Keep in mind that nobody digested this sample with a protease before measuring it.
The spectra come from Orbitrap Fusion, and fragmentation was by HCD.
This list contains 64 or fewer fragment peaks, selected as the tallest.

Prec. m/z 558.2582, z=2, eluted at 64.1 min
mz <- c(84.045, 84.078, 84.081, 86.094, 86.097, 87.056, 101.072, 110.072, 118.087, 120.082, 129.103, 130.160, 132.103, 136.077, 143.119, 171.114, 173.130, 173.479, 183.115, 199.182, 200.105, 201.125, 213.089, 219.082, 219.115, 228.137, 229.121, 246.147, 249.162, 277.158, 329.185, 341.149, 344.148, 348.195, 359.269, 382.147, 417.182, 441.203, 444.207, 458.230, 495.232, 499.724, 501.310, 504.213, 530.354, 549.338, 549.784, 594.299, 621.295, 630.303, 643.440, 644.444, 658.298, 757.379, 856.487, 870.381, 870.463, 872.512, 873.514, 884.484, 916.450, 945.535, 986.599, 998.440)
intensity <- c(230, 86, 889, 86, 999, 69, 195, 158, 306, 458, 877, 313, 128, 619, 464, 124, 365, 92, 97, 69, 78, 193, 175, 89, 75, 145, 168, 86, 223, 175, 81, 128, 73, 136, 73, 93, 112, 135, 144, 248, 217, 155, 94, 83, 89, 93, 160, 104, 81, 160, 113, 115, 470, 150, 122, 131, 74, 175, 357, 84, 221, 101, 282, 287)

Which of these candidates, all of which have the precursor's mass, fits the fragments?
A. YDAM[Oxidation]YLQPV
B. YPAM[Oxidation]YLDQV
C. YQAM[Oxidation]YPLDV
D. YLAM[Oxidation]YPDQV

YLAM[Oxidation]YPDQV, option D. How many b and y ions match? 2 for A, 4 for B, 2 for C and 10 for D.

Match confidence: 99%
Peak labels: Imm-Q-NH3 (84.045), Imm-L/I (86.097), Imm-Q (101.072), y1 (118.087), Imm-Y (136.077), y2-H2O (228.137), y2-NH3 (229.121), y2 (246.147), a2 (249.162), b2 (277.158), PDQ internal (341.149), y3-NH3 (344.148), b3 (348.195), AM[Oxidation]Y internal (382.147), y4-NH3 (441.203), y4 (458.230), b4 (495.232), YPDQ internal (504.213), b5-CH4SO (594.299), y5 (621.295), a5 (630.303), b5 (658.298), b7 (870.381), b8 (998.440)